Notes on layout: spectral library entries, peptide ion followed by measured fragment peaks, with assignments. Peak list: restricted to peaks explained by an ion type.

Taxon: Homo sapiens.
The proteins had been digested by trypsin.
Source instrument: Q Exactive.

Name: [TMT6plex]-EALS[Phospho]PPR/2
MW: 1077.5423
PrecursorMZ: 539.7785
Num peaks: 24
112.087 10 immonium R-NH3
157.108 3 y1-H2O
158.092 7 y1-NH3
175.119 48 y1
195.112 3 internal PP
230.170 27 whole tag
254.161 4 y2-H2O
255.144 16 y2-NH3
272.171 15 y2
331.217 14 a1
351.214 6 y3-H2O
352.197 11 y3-NH3
359.212 32 b1
369.224 38 y3
402.254 11 a2
430.249 41 b2
438.245 12 y4-H3PO4
490.789 100 prec-H3PO4²⁺
515.339 8 a3
543.333 13 b3
551.330 7 y5-H3PO4
612.354 38 b4-H3PO4
622.366 17 y6-H3PO4
709.406 6 b5-H3PO4
Posterior probability: 99%

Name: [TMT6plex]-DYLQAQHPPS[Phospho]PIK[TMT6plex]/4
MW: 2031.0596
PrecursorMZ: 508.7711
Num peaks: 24
110.071 51 immonium H
136.075 19 immonium Y
195.112 3 internal PP
230.170 41 whole tag
235.118 10 internal HP
293.709 6 y3²⁺
328.219 12 y4-H3PO4²⁺
337.161 10 internal AQH
345.196 100 b1
362.110 5 internal PPS[Phospho]
376.275 97 y1
425.272 8 y6-H3PO4²⁺
474.261 11 y6²⁺
480.264 48 a2
489.358 19 y2
586.411 27 y3
593.348 12 a3
621.343 32 b3
655.432 26 y4-H3PO4
749.401 9 b4
752.483 7 y5-H3PO4
820.439 3 b5
849.540 5 y6-H3PO4
948.494 4 b6
Posterior probability: 99%

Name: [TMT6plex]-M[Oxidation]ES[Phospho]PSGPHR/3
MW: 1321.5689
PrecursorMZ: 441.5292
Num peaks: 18
110.071 65 immonium H
112.087 26 immonium R-NH3
157.108 6 y1-H2O
158.092 13 y1-NH3
175.119 100 y1
205.118 12 y3²⁺
230.170 38 whole tag
233.629 6 y4²⁺
295.150 8 y2-NH3
312.176 19 y2
377.205 18 b1
392.203 7 y3-NH3
409.230 18 y3
466.250 35 y4
535.273 13 y5-H2O
536.257 7 y5-NH3
553.283 54 y5
575.270 8 b3-H3PO4
Posterior probability: 95%